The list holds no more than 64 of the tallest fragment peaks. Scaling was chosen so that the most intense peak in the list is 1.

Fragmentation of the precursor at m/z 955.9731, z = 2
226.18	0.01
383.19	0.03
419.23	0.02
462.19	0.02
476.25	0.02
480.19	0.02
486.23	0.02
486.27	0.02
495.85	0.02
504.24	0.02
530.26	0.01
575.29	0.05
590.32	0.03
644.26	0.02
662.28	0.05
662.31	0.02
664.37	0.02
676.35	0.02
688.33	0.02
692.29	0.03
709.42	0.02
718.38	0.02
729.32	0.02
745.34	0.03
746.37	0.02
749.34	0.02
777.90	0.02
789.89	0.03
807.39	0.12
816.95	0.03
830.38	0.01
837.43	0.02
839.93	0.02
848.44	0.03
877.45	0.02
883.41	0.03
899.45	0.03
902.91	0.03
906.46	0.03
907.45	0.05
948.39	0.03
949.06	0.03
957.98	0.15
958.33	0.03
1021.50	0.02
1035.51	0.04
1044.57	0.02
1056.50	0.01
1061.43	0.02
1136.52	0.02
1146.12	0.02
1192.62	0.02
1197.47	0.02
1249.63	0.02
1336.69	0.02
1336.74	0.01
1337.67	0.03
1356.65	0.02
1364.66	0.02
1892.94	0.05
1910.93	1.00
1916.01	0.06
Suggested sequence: LQDFASTIEVMEEGK[hydroxyisobutyryl]K 65%; else LQDFASTIEVMEEGKK[hydroxyisobutyryl] 15%
Localization is not certain.
Measured neutral mass: 1909.932 Da
Identified fragments, taking the likeliest candidate: {"y_5": 676.35, "y_6": 807.39, "y_7": 906.46, "y_8": 1035.51, "y_10": 1249.63, "y_11": 1336.69, "y_13^2": 777.90, "y_15^2": 899.45, "b_4": 504.24, "b_5": 575.29, "b_6": 662.31, "b_12": 1364.66, "b_4-H2O": 486.23, "b_7-H2O": 745.34, "a_4": 476.25}

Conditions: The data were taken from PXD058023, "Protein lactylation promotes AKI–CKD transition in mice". The sample comes from Mus musculus. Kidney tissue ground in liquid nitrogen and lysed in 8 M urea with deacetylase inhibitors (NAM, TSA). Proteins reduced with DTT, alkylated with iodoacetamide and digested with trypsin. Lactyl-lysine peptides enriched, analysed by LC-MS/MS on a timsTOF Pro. Digestion protease: trypsin. Mass spectrometer: timsTOF Pro. Fragment m/z values are singly charged equivalents where a charge could be assigned, and as recorded otherwise.